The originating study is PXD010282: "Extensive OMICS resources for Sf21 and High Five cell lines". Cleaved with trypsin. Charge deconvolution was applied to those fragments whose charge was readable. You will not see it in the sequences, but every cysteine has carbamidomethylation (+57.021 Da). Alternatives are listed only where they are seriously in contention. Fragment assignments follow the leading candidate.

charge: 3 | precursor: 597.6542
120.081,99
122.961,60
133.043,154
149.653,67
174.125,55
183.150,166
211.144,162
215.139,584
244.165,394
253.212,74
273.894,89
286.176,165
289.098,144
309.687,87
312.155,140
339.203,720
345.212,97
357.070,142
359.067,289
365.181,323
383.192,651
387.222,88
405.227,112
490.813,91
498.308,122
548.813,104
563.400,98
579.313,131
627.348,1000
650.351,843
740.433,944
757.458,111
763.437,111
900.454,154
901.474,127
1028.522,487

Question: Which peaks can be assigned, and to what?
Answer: y2 +PK = 244.165, y3 +T = 345.212, y5 +AY = 579.313, y6 +A = 650.351, y7 +I = 763.437, b4 = 498.308, b5 +E = 627.348, b6 +I = 740.433, b7 +C = 900.454, b8 +Q = 1028.522, CQ internal = 289.098, immonium C(cam) = 133.043

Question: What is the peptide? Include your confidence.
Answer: RLIDEICQIAAYTPK
ID confidence: very high, 99%
Next best: n/a

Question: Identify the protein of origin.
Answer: Maternal protein exuperantia (LOC118269149, A0A9R0DWZ9, Spodoptera frugiperda), residues 49 to 63 (shared; other genes: 1).